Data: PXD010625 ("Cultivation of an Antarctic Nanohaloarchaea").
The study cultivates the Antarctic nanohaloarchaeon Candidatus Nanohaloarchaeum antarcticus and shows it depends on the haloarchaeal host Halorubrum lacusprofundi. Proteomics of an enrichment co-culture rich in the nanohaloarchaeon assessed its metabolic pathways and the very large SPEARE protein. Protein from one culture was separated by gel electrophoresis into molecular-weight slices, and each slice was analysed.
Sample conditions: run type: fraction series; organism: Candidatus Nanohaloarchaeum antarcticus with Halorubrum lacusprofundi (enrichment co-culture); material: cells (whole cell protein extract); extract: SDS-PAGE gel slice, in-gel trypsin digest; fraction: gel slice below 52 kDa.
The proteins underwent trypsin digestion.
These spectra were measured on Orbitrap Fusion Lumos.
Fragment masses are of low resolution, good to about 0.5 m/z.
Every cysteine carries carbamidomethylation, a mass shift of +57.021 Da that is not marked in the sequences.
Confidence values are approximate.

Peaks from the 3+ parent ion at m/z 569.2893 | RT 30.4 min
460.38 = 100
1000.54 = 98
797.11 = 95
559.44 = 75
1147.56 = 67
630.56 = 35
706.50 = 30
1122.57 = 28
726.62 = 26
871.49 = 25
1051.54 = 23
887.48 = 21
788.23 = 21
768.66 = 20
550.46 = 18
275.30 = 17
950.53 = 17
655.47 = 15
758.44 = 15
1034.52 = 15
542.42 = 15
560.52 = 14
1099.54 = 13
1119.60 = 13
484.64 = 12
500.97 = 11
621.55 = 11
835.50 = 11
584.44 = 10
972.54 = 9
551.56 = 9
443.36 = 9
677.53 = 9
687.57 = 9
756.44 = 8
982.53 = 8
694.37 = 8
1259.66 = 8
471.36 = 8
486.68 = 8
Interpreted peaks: 275.30 is y3 | 460.38 is y5 | 559.44 is y6 | 706.50 is y7 | 835.50 is y8 | 950.53 is y9 | 1051.54 is y10 | 1122.57 is y11 | 1259.66 is y12 | 630.56 is y12²⁺ | 768.66 is y14²⁺ | 797.11 is y15²⁺ | 584.44 is b5 | 655.47 is b6 | 756.44 is b7 | 871.49 is b8 | 1000.54 is b9 | 500.97 is b9²⁺ | 1147.56 is b10 | 443.36 is y5-NH3 | 542.42 is y6-NH3 | 1034.52 is y10-NH3 | 621.55 is y12-H2O²⁺ | 982.53 is b9-H2O | 560.52 is y6 isotope
Putative IDs:
- LGYLHATDEFVGQAGK (confidence 0.99)
Formula: C77H116N20O24; Monoisotopic mass: 1704.8471 Da; Mass error: -0.6 ppm; Bond coverage: 11 of 15